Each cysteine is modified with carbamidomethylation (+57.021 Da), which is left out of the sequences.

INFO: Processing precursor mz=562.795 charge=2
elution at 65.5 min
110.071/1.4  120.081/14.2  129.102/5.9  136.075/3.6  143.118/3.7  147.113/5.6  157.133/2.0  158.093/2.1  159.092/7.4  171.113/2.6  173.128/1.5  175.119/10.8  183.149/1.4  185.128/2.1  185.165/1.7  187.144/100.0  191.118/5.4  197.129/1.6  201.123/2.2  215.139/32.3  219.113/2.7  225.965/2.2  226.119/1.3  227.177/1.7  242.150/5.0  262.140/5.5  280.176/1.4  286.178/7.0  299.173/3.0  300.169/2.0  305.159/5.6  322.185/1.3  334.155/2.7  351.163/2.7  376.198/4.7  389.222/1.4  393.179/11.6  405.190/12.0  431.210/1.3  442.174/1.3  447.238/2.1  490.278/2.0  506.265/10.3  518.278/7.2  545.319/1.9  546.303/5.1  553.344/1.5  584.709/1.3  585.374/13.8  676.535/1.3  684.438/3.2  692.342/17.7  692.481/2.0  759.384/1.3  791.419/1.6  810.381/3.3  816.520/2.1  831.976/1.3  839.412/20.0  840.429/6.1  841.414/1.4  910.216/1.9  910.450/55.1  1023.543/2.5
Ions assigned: {"147.113": "y1", "262.140": "y2", "393.179": "y3", "506.265": "y4", "692.342": "y5", "839.412": "y6", "910.450": "y7", "1023.543": "y8", "215.139": "b2", "286.178": "b3", "129.102": "y1-H2O", "197.129": "b2-H2O", "187.144": "a2", "157.133": "internal LA-CO", "185.128": "internal LA", "191.118": "internal AF-CO", "219.113": "internal AF", "300.169": "internal WL", "334.155": "internal FW", "405.190": "internal AFW", "431.210": "internal WLM", "447.238": "internal FWL", "518.278": "internal LAFW", "120.081": "imm. F", "159.092": "imm. W"}
Candidate peptides: {"TLAFWLMDK": "secure, 99%"}
Modifications: none
Molecular formula: C54H81N11O13S
Calculated mass: 1123.5736 Da
Cleavages seen: 8 of 8
Precursor neutral mass: 1123.575 Da

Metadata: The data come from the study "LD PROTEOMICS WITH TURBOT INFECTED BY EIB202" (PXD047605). The material is from Scophthalmus maximus. Sample conditions: material: liver lipid droplets; time: 48 hours post-injection; treatment: PBS injection (control). Digestion was done with trypsin. Instrument used: Q Exactive HF. Fragmentation used: HCD.